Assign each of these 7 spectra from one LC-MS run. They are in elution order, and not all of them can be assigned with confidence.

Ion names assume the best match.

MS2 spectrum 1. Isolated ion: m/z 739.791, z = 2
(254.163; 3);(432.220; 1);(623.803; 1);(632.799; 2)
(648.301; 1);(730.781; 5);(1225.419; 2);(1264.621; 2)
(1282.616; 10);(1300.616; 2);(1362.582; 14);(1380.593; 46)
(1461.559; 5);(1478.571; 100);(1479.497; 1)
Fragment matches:
432.220 → y3
648.301 → y5
1225.419 → y10
254.163 → b2
730.781 → prec-H2O++
1478.571 → prec
Ranked matches:
1. RPGS(+79.97)VSS(+79.97)TDQER, 30%
2. RPGSVS(+79.97)S(+79.97)TDQER, 25%
3. RPGS(+79.97)VS(+79.97)STDQER, 25%

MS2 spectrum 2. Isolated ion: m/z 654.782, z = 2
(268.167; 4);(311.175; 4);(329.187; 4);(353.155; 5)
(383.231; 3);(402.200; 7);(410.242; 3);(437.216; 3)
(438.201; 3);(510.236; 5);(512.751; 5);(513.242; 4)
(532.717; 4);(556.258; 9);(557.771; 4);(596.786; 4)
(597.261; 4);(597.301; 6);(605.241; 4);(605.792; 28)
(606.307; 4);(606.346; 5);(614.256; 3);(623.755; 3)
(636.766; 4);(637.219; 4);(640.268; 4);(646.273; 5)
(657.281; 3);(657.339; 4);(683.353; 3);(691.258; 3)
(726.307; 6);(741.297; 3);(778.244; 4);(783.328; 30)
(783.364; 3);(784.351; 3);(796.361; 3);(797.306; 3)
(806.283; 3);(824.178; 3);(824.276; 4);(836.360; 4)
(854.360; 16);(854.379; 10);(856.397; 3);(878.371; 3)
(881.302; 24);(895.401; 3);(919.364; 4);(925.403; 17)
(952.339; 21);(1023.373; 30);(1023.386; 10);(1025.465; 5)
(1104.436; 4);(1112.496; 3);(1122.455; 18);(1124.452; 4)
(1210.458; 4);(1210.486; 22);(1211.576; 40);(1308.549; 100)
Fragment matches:
657.281 → y5
824.276 → y6
881.302 → y7
952.339 → y8
1023.373 → y9
605.241 → y11++
726.307 → y6-H3PO4
783.328 → y7-H3PO4
854.360 → y8-H3PO4
925.403 → y9-H3PO4
1104.436 → y10-H2O
556.258 → y11-H3PO4++
268.167 → b3-H2O
410.242 → b5-H2O
605.792 → prec-H3PO4++
1308.549 → prec
Ranked matches:
1. VSVAAGS(+79.97)EEDHK, 99%
Calculated mass: 1307.5395 Da
Organism: Homo sapiens

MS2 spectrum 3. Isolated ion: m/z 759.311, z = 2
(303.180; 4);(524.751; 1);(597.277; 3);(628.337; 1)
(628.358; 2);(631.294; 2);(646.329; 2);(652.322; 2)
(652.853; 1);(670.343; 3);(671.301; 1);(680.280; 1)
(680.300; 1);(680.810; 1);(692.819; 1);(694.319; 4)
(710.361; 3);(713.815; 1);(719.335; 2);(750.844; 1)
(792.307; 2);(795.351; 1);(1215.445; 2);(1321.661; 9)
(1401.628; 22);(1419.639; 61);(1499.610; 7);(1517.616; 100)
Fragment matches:
303.180 → y2
628.337 → y5
795.351 → y6
524.751 → y8++
680.280 → y11++
1215.445 → b11
631.294 → y11-H3PO4++
792.307 → b8-H3PO4
1517.616 → prec
Ranked matches:
1. ASS(+79.97)SGPRS(+79.97)PLDQR, 60%
2. ASSS(+79.97)GPRS(+79.97)PLDQR, 25%
Organism: Homo sapiens

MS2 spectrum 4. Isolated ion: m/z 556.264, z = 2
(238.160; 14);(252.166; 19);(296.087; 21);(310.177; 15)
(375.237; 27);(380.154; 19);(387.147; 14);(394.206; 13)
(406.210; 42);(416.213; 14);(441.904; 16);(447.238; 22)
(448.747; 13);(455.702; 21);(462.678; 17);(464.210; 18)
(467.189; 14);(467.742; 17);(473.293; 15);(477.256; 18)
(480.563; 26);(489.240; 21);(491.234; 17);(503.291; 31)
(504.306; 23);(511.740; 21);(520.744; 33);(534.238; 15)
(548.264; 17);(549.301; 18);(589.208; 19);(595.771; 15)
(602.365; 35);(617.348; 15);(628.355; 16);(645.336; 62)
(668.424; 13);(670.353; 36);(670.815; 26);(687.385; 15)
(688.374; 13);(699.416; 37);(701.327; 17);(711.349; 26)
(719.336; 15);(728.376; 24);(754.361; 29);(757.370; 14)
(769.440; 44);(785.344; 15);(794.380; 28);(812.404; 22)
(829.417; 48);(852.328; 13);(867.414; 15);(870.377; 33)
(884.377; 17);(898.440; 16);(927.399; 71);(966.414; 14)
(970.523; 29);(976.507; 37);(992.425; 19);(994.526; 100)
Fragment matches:
310.177 → y2
447.238 → y3
645.336 → y5
927.399 → y7
464.210 → y7++
520.744 → y8++
467.189 → b4
728.376 → y6-H3PO4
829.417 → y7-H3PO4
511.740 → y8-H2O++
Ranked matches:
1. ALTT(+79.97)PTHYK, 90%
2. ALT(+79.97)TPTHYK, 5%
Calculated mass: 1110.5111 Da
Organism: Homo sapiens

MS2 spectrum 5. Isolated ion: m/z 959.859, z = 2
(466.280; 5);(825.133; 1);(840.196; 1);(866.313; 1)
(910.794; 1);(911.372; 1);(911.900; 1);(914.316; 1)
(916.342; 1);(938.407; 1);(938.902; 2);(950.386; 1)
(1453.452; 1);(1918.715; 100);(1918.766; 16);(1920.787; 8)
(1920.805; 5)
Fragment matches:
466.280 → y4
916.342 → y13++
1453.452 → b10
1918.715 → prec
Ranked matches:
1. STAYEDY(+79.97)Y(+79.97)YHPPPR, 10%
2. STAY(+79.97)EDYY(+79.97)YHPPPR, 10%
3. STAY(+79.97)EDY(+79.97)YYHPPPR, 10%
4. STAY(+79.97)EDYYY(+79.97)HPPPR, 10%

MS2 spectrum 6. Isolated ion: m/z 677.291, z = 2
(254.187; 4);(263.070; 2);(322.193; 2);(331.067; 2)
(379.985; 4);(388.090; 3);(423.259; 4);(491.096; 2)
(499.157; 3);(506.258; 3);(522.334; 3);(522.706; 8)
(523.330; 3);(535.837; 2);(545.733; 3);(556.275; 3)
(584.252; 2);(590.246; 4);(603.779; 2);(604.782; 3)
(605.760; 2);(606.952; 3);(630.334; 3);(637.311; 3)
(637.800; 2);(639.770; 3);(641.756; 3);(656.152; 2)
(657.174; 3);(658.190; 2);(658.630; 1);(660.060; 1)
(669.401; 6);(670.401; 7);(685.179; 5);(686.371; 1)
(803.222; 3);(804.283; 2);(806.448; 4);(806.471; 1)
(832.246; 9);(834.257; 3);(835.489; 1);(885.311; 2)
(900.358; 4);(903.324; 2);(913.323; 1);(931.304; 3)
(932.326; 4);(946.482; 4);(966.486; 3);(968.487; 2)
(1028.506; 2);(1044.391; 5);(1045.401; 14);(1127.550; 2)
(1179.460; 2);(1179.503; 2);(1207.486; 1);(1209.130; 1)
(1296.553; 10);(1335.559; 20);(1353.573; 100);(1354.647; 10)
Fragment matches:
423.259 → y3
522.334 → y4
669.401 → y5
806.448 → y6
966.486 → y7
1296.553 → y9
388.090 → b3
685.179 → b5
832.246 → b6
931.304 → b7
1044.391 → b8
522.706 → b8++
1207.486 → b9
639.770 → y9-H2O++
913.323 → b7-H2O
903.324 → a7
1179.460 → a9
1353.573 → prec
491.096 → int. SY(+79.97)C(+57.02)
Ranked matches:
1. GSY(+79.97)C(+57.02)HFVLYK, 99%
Calculated mass: 1352.5625 Da
Organism: Homo sapiens

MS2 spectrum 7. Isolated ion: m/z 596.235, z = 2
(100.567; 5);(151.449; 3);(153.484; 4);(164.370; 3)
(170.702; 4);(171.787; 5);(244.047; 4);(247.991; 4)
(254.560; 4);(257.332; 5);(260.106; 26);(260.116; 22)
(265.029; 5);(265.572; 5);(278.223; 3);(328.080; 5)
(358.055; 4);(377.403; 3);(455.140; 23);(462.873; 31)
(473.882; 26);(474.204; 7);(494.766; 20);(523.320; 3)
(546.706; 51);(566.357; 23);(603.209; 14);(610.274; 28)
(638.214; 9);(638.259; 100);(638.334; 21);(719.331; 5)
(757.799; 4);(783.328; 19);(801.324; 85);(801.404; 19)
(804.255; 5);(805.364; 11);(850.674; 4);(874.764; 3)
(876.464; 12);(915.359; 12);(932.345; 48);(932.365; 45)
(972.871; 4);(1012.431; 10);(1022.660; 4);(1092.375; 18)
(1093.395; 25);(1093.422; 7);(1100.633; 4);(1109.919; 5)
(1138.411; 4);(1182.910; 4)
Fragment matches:
638.259 → y4
801.324 → y5
932.365 → y6
546.706 → y7++
260.106 → b2
455.140 → int. C(+57.02)MY
Ranked matches:
1. VC(+57.02)MYFTY(+79.97)K, 95%
Calculated mass: 1190.4542 Da
Organism: Homo sapiens

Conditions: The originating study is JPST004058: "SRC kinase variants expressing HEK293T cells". organism=Homo sapiens. Sample conditions: strain: HEK293T; material: cell lysate; extract: TiO2 phosphopeptide enrichment. Protein cleavage by trypsin.